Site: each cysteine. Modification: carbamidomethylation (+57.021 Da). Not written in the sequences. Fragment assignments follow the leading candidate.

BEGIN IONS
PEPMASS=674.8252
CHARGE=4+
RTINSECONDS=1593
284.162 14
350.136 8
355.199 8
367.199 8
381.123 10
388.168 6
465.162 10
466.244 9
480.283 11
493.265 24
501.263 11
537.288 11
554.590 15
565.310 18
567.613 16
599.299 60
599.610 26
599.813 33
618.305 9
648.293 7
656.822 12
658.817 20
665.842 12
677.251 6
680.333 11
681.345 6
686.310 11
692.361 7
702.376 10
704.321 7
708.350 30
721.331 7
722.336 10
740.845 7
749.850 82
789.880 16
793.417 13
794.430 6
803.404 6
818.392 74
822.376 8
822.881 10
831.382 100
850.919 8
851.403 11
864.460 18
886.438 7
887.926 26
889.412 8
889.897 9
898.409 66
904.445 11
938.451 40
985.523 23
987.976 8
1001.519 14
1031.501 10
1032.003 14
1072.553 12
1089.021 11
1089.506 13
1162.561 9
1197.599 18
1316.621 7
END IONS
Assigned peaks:
y3: 367.20
y4: 480.28
y6: 692.36
y8: 985.52
y8 2+: 493.27
y10: 1197.60
y10 2+: 599.30
y11 2+: 656.82
y12 2+: 721.33
y13 2+: 749.85
y14 2+: 831.38
y14 3+: 554.59
y15 2+: 887.93
y16 2+: 938.45
y17 2+: 987.98
y18 2+: 1031.50
y19 2+: 1089.02
y20 2+: 1162.56
b7: 722.34
y13-H2O 2+: 740.85
y14-H2O 2+: 822.38
y14-NH3 2+: 822.88
b3-H2O: 284.16
b4-H2O: 355.20
b7-H2O: 704.32
b8-H2O: 803.40
b9-H2O: 904.45
internal-FDS: 350.14
internal-YGED: 465.16
y18 2+ isotope: 1032.00
Plausible peptides:
  LSTAFDSVTLYGEDPDHRPDIYGK, firm
Calculated monoisotopic mass: 2695.2766 Da | Matched intensity: 52% | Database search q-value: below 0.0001 | Species: Myxococcus xanthus | Residues whose order the peaks leave open: L1-A4, P15-D16, H17-R18, P19-D20, Y22-K24
Probable second peptide in the scan: GGICGYVDAEHALDVGYAR/3 at m/z 674.98, with b4 388.17, y4 466.24, y5 565.31, y6 680.33, y7 793.42, y8 864.46, y9 1001.52, y12 1316.62

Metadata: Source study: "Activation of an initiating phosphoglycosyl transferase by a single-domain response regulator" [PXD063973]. The sample was prepared from Myxococcus xanthus DK 1622. The sample: strain: DK1622 background; material: cells. The digest was prepared with trypsin. Fragmentation: HCD; instrument: Orbitrap Exploris 480.